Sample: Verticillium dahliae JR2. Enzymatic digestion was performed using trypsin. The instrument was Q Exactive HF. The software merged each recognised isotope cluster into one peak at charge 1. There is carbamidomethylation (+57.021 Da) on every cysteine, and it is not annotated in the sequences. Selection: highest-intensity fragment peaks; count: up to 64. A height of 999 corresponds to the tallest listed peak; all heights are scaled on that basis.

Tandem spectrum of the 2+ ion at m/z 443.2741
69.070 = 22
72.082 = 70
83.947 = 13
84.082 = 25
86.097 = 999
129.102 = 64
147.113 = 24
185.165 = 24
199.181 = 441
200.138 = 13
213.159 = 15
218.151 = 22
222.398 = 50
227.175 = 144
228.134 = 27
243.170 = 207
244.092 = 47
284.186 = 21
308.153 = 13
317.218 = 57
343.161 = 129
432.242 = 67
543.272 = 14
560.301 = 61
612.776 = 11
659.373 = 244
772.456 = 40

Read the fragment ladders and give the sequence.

The neutral mass of the precursor (m/z 443.2741, 2+) is 884.534 Da.

Start at 19.018 (water plus a proton) and follow the y series from the C-terminus:
y1 147.113: +128.095 = K
y2 218.151: +71.038 = A
y3 317.218: +99.067 = V
y4 432.242: +115.024 = D
y5 560.301: +128.059 = Q
y6 659.373: +99.072 = V
y7 772.456: +113.083 = L/I
Mass difference, last y ion to MH+: 113.08 = L/I

This spectrum was matched to ILVQDVAK, which has a computed mass of 884.533 Da. These steps cannot tell L from I.

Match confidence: 99%
Labelled peaks: {"immonium L/I": 86.097, "a2": 199.181, "y6": 659.373, "b2": 227.175, "int. VQD": 343.161, "immonium V": 72.082, "y4": 432.242, "y1-H2O": 129.102, "y5": 560.301, "y3": 317.218, "int. QD": 244.092, "y7": 772.456, "int. VQ": 228.134, "immonium K-NH3": 84.082, "int. LV-CO": 185.165, "y1": 147.113, "y2": 218.151, "int. LV": 213.159, "y5-NH3": 543.272, "y2-H2O": 200.138}